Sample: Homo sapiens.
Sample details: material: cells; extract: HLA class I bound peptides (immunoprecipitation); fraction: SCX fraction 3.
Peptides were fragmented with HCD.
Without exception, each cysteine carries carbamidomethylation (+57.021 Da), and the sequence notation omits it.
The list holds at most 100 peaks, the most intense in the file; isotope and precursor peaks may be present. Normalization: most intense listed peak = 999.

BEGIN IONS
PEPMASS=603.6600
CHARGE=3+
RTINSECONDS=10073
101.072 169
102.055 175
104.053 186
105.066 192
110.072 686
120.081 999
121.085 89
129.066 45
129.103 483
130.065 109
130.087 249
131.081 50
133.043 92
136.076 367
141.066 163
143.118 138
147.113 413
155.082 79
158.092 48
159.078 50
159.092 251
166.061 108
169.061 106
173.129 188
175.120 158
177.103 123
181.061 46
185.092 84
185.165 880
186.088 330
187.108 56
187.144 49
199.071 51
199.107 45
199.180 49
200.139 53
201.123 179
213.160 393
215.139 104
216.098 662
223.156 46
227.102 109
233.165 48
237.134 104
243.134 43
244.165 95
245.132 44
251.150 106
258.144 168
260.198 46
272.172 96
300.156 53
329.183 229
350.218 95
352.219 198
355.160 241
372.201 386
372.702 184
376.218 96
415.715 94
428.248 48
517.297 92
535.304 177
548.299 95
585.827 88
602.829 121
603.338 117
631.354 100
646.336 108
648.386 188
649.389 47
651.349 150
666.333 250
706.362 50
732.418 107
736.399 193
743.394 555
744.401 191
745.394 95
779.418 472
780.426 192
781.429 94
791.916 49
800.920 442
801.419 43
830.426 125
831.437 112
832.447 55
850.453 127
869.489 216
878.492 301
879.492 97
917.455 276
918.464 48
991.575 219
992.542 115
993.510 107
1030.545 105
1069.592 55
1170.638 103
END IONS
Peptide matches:
- ANIVHLMLSSPEQIQ[Deamidated]K [95%]
Mass error: +4.4 ppm
Intensity explained: 39%
Cleavages seen: 11 of 15
From protein: Exportin-2 (CSE1L, P55060)
Location: 94-109
Species: Homo sapiens
Stretches of unproven order: A1-N2, I3-V4, Q13-Q15
Assignments:
101.07 Imm-Q
102.06 Imm-E
104.05 Imm-M
110.07 Imm-H
129.10 y1-H2O
130.09 y1-NH3
147.11 y1
158.09 a2
169.06 b2-NH3
186.09 b2
258.14 y2-H2O
350.22 internal IVH
355.16 internal PEQ
372.20 y6^2
372.70 y6^2 M+1
415.72 y7^2
517.30 y4
535.30 b5
631.35 b6-NH3
646.34 y5
648.39 b6
649.39 b6 M+1
706.36 y12^2
743.39 y6
744.40 y6 M+1
779.42 b7
780.43 b7 M+1
781.43 b7 M+2
830.43 y7
917.46 y8
918.46 y8 M+1
1030.55 y9